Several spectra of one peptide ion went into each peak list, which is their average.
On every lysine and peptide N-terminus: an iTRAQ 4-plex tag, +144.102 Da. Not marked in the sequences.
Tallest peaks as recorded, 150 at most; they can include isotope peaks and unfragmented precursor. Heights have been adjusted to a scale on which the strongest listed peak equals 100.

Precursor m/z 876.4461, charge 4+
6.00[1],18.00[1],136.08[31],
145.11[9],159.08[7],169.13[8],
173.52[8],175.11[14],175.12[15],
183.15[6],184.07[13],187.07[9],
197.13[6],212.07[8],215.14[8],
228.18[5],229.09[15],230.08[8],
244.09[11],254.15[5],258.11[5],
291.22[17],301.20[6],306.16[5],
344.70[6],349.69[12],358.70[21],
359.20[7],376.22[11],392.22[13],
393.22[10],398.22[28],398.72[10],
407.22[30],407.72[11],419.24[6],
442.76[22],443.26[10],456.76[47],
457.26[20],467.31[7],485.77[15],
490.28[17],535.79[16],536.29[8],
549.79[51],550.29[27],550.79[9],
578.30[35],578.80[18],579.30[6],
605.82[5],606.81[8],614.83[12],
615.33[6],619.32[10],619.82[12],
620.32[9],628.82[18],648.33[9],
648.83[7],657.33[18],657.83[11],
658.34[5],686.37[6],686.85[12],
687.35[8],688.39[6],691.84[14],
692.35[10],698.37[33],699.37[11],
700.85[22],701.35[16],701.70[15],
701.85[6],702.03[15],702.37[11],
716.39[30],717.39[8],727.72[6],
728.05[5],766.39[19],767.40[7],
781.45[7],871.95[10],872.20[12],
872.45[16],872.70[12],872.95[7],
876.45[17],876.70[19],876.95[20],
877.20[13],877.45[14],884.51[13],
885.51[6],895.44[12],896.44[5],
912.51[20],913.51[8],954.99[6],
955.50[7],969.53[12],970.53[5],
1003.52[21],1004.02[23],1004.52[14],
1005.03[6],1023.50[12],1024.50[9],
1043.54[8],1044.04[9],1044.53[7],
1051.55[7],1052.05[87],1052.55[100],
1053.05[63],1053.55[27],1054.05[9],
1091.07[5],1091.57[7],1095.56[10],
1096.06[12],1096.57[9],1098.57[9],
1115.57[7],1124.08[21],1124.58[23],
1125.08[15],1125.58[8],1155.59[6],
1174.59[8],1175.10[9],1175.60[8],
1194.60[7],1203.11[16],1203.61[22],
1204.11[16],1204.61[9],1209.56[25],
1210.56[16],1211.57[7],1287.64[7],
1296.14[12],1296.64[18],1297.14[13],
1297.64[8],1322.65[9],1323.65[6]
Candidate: SRSPGSPVGEGTGSPPKWQIGEQEFEALMR (prob. 0.99)
Chemical formula: C147[13C]6H240N42[15N]2O48S
Calculated mass: 3501.7554 Da
Explained peaks: 175.12 y1, 306.16 y2, 419.24 y3, 490.28 y4, 619.32 y5, 766.39 y6, 895.44 y7, 1023.50 y8, 1209.56 y10, 1322.65 y11, 954.99 y14++, 1003.52 y15++, 1052.05 y16++, 701.70 y16+++, 1095.56 y17++, 1124.08 y18++, 1174.59 y19++, 1203.11 y20++, 1296.14 y22++, 716.39 b6, 358.70 b6++, 407.22 b7++, 912.51 b8, 456.76 b8++, 969.53 b9, 1098.57 b10, 549.79 b10++, 1155.59 b11, 578.30 b11++, 628.82 b12++, 657.33 b13++, 700.85 b14++, 1091.07 b19++, 727.72 b19+++, 1043.54 y16-NH3++, 1115.57 y18-NH3++, 1194.60 y20-NH3++, 1287.64 y22-NH3++, 698.37 b6-H2O, 349.69 b6-H2O++, 398.22 b7-H2O++, 619.82 b12-H2O++, 648.33 b13-H2O++, 691.84 b14-H2O++, 688.39 a6, 884.51 a8, 871.95 prec-H2O++++, 872.20 prec-NH3++++, 876.45 prec++++, 159.08 int. GT, 169.13 int. PV-CO, 187.07 int. GE, 197.13 int. PV, 244.09 int. GEG, 254.15 int. PVG, 258.11 int. EQ, 467.31 int. PPK, 781.45 int. PPKWQ, 145.11 intact tag, 359.20 b6++ M+1, 398.72 b7-H2O++ M+1, 407.72 b7++ M+1, 457.26 b8++ M+1, 550.29 b10++ M+1, 550.79 b10++ M+2, 578.80 b11++ M+1, 579.30 b11++ M+2, 620.32 b12-H2O++ M+1, 648.83 b13-H2O++ M+1, 657.83 b13++ M+1, 658.34 b13++ M+2, 692.35 b14-H2O++ M+1, 699.37 b6-H2O M+1, 701.35 b14++ M+1, 701.85 b14++ M+2, 702.03 y16+++ M+1, 702.37 y16+++ M+2, 717.39 b6 M+1, 728.05 b19+++ M+1, 767.40 y6 M+1, 872.45 prec-NH3++++ M+1, 872.70 prec-NH3++++ M+2, 872.95 prec-NH3++++ M+3, 876.70 prec++++ M+1, 876.95 prec++++ M+2, 877.20 prec++++ M+3, 885.51 a8 M+1, 896.44 y7 M+1, 913.51 b8 M+1, 955.50 y14++ M+1, 970.53 b9 M+1, 1004.02 y15++ M+1, 1004.52 y15++ M+2, 1005.03 y15++ M+3, 1024.50 y8 M+1, 1044.04 y16-NH3++ M+1, 1044.53 y16-NH3++ M+2, 1052.55 y16++ M+1, 1053.05 y16++ M+2, 1053.55 y16++ M+3, 1091.57 b19++ M+1, 1096.06 y17++ M+1, 1096.57 y17++ M+2, 1124.58 y18++ M+1, 1125.08 y18++ M+2, 1125.58 y18++ M+3, 1175.10 y19++ M+1, 1175.60 y19++ M+2, 1203.61 y20++ M+1, 1204.11 y20++ M+2, 1204.61 y20++ M+3, 1210.56 y10 M+1, 1211.57 y10 M+2, 1296.64 y22++ M+1, 1297.14 y22++ M+2, 1297.64 y22++ M+3, 1323.65 y11 M+1

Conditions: Organism: Plasmodium falciparum. Fragmentation: HCD.